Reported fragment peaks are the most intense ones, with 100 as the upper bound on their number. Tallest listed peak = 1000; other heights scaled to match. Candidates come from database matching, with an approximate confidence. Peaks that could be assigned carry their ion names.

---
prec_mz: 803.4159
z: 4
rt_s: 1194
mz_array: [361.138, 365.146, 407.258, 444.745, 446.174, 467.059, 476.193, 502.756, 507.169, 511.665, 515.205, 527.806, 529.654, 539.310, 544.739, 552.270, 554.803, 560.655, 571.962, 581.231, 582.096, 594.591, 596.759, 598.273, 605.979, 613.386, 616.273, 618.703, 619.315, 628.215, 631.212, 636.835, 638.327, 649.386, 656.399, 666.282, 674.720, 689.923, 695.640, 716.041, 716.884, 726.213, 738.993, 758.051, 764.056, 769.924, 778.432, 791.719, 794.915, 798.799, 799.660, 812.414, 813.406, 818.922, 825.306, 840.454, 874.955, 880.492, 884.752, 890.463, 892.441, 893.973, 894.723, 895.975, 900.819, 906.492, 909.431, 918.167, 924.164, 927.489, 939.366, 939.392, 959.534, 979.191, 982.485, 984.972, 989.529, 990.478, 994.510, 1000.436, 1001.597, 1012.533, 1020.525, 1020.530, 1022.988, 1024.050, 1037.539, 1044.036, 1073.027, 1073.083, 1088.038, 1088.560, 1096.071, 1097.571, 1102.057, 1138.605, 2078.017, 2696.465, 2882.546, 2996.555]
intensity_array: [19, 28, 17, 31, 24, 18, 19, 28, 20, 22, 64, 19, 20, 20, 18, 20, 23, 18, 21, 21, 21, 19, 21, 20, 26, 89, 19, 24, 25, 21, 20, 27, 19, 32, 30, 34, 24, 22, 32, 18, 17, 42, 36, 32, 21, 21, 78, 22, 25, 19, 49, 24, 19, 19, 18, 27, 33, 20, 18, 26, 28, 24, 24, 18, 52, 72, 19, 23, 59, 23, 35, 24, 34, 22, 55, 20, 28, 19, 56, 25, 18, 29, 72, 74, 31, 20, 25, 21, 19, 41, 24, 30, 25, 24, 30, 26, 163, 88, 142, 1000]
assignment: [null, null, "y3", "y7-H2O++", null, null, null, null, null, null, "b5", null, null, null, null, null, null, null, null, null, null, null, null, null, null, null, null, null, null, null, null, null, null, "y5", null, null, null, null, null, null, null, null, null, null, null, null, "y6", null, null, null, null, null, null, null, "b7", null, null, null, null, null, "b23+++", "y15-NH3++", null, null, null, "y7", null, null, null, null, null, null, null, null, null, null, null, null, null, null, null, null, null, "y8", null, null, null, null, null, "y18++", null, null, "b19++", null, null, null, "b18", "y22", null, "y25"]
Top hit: DVDNAYM[Oxidation]IKVELQSKVDLLNQEIEFLK
How sure: 0.90
PTMs: oxidation on M7
Chemical formula: C143H232N34O47S
Calculated monoisotopic mass: 3209.6530 Da
Matched intensity: 42%
Cleavages seen: 11 of 26
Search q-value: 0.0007
Protein's organism: Homo sapiens
Measured neutral mass: 3209.634 Da
Residues the ladder does not order: D1-V2, D3-A5, Y6-M7, I8-K9, V10-L18, F25-K27

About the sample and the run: The sample was sourced from Homo sapiens. The enzyme used for digestion was trypsin. The instrument in this experiment was timsTOF Pro; ions were fragmented by CID.